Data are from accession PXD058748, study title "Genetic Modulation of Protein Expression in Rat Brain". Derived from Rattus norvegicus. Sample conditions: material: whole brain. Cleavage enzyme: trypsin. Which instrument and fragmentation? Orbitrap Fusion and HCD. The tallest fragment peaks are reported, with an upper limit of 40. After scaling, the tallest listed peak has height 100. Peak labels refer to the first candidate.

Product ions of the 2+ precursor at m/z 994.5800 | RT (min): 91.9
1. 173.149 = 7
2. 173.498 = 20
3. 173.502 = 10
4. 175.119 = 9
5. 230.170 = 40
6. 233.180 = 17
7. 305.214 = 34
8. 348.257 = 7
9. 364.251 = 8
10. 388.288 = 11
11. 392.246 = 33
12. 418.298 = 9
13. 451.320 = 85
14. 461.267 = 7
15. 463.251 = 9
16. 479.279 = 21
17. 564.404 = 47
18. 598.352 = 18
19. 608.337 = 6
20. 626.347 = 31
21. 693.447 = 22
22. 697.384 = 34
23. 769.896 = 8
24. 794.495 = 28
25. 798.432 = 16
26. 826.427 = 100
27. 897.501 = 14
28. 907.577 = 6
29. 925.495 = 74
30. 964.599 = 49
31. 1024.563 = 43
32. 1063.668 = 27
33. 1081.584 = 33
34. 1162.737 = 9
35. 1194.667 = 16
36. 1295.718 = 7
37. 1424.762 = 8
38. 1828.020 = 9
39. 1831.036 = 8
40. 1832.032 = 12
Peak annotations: 451.320 (y1 +K(tmtpro)), 564.404 (y2 +L), 693.447 (y3 +E), 794.495 (y4 +T), 907.577 (y5 +L), 964.599 (y6 +G), 1063.668 (y7 +V), 1162.737 (y8 +V), 392.246 (b1 +(tmtpro)-S), 479.279 (b2 +S), 626.347 (b3 +F), 697.384 (b4 +A), 826.427 (b5 +E), 925.495 (b6 +V), 1024.563 (b7 +V), 1081.584 (b8 +G), 1194.667 (b9 +L), 1295.718 (b10 +T), 1424.762 (b11 +E), 461.267 (b2-H2O), 608.337 (b3-H2O), 364.251 (a1), 598.352 (a3), 798.432 (a5), 897.501 (a6), 305.214 (tag ion)
Sequence: (tmtpro)-SSFAEVVGLTELK(tmtpro) (near certain)
Modified residues: a TMTpro tag on the N-terminus and a TMTpro tag on K13
Precursor error: -1.6 ppm
Share of listed intensity explained: 82%
Cleavages seen: 12 of 12
Taxon: Rattus norvegicus
Order not fixed by the main ion series: none